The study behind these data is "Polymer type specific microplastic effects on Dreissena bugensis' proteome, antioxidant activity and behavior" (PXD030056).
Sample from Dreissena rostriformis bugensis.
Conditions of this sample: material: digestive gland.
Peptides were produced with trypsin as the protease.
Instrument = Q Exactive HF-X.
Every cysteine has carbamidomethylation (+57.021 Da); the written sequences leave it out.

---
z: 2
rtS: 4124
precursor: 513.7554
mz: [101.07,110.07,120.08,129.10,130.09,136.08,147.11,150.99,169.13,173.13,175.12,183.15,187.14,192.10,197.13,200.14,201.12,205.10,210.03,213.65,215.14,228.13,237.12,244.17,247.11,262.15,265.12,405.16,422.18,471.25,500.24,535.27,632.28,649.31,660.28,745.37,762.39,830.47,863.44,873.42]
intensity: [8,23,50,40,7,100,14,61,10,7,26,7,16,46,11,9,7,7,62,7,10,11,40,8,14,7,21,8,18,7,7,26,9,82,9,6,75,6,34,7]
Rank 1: YTINLCSR
Reliability: 0.99
Mods: only the fixed ones; Monoisotopic mass: 1025.4964 Da; Share of listed intensity explained: 57%; Bond coverage: 7 of 7; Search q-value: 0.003; Precursor neutral mass: 1025.496 Da; Termini: one end was not made by the enzyme
Peak assignments: 136.08: imm. Y, 175.12: y1, 187.14: internal TI-CO, 197.13: internal TI-H2O, 200.14: internal IN-CO, 215.14: internal TI, 228.13: internal IN, 237.12: a2, 247.11: b2-H2O, 262.15: y2, 265.12: b2, 405.16: y3-NH3, 422.18: y3, 535.27: y4, 632.28: y5-NH3, 649.31: y5, 745.37: y6-NH3, 762.39: y6, 863.44: y7